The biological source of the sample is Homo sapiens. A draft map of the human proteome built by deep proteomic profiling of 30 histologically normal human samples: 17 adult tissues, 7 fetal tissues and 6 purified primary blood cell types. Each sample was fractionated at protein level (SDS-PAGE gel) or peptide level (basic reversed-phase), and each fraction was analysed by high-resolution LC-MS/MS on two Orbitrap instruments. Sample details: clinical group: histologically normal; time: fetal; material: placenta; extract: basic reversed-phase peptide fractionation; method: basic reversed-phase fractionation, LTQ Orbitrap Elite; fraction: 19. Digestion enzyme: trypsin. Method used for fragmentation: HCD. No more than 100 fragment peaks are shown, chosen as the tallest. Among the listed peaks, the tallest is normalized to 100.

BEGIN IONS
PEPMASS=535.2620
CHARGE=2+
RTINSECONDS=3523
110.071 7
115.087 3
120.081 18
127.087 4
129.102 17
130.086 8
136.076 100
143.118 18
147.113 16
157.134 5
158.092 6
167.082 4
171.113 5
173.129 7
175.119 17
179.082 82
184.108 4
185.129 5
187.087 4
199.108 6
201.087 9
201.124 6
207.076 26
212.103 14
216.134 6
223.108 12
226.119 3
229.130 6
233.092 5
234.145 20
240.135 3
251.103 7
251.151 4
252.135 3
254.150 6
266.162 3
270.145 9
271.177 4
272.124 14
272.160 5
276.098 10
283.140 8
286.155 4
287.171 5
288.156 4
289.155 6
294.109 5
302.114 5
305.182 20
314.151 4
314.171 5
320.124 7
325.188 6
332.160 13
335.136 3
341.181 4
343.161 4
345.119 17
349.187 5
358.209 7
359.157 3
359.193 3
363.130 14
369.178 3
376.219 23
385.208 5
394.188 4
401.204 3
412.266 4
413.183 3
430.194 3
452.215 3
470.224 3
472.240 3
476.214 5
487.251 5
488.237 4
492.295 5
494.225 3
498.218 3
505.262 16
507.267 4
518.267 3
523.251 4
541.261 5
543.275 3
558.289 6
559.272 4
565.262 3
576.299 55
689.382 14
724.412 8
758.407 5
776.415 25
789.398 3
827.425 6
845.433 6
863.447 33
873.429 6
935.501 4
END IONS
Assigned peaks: y1-H2O at 129.102; y1-NH3 at 130.086; immonium Y at 136.076; y1 at 147.113; internal-LA-CO at 157.134; internal-SL-CO at 173.129; a1 at 179.082; internal-LA at 185.129; internal-AE at 201.087; internal-SL at 201.124; b1 at 207.076; y2-H2O at 216.134; y2 at 234.145; internal-SLA-H2O at 254.150; internal-AEA at 272.124; internal-SLA at 272.160; b2-H2O at 276.098; y3-H2O at 287.171; y3-NH3 at 288.156; b2 at 294.109; y3 at 305.182; internal-LAE at 314.171; internal-AEAA at 343.161; y4-H2O at 358.209; internal-EAAS at 359.157; y4-NH3 at 359.193; b3-H2O at 363.130; y4 at 376.219; internal-LAEA at 385.208; internal-SLAE at 401.204; b4-H2O at 476.214; y5-H2O at 487.251; y5-NH3 at 488.237; b4 at 494.225; y5 at 505.262; y6-H2O at 558.289; y6-NH3 at 559.272; b5 at 565.262; y6 at 576.299; y7 at 689.382; y8-H2O at 758.407; y8 at 776.415; y9-H2O at 845.433; y9 at 863.447
Candidate sequences:
#1 [+43.0058]-YSSLAEAASK (near certain)
Modifications: carbamylation on the N-terminus
Molecular formula: C45H72N12O18
Precursor mass error: +0.6 ppm
Intensity explained: 65%
Order not fixed by the main ion series: none